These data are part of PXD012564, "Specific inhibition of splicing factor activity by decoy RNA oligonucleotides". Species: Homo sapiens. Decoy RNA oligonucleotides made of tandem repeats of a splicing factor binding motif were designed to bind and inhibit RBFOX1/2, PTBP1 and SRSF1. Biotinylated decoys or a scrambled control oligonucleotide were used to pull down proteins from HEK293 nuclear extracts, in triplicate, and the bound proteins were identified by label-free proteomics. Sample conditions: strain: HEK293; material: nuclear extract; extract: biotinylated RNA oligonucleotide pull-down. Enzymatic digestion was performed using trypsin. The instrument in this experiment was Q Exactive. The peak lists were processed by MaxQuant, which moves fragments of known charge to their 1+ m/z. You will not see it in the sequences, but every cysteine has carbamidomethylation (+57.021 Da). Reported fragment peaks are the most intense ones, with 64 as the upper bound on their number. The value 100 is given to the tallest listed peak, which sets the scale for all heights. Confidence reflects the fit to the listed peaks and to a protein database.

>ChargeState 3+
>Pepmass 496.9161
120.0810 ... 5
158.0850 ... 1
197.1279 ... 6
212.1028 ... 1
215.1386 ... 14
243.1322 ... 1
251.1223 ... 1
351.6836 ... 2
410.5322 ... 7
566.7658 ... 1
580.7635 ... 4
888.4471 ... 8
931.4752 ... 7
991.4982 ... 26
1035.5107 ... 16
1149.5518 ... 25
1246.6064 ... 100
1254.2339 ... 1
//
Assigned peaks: 1246.6064 is y9, 1149.5518 is y8, 1035.5107 is y7, 215.1386 is a2, 888.4471 is y6, 120.0810 is imm. F, 351.6836 is y5 2+, 212.1028 is int PN, 566.7658 is y8-NH3 2+, 243.1322 is b2
Peptide call: ELPNFWEQNRR
Confidence: 0.99
Elemental formula: C66H97N21O19 | Precursor error: -0.3 ppm | Intensity explained: 76% | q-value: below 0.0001 | Protein: Carboxypeptidase D (CPD, O75976) | Location: 773-783 | Stretches of unproven order: E1-L2, E7-R11